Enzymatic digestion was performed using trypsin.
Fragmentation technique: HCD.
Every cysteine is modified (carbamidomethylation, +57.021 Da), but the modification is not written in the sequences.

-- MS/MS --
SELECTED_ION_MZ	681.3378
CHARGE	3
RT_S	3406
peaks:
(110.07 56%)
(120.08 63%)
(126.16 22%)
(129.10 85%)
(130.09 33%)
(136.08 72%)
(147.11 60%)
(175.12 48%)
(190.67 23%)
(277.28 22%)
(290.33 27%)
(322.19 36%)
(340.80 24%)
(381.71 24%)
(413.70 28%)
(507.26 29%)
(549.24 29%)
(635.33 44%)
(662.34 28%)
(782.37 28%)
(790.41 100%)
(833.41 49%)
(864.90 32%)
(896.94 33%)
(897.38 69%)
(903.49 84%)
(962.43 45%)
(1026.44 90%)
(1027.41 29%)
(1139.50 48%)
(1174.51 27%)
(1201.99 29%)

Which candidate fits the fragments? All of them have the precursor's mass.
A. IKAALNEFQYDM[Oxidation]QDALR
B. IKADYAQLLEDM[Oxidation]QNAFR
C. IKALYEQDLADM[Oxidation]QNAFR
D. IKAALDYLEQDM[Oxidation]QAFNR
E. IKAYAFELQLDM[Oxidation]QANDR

IKADYAQLLEDM[Oxidation]QNAFR (B). The counts of b and y ions that match are 1 for A, 11 for B, 6 for C, 5 for D and 1 for E.

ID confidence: confident, 99%
Matched peaks:
120.08: F immonium
136.08: Y immonium
175.12: y1
322.19: y2
507.26: y4
635.33: y5
662.34: b6
782.37: y6
790.41: b7
897.38: y7
903.49: b8
962.43: y8-CH4SO
1026.44: y8
1139.50: y9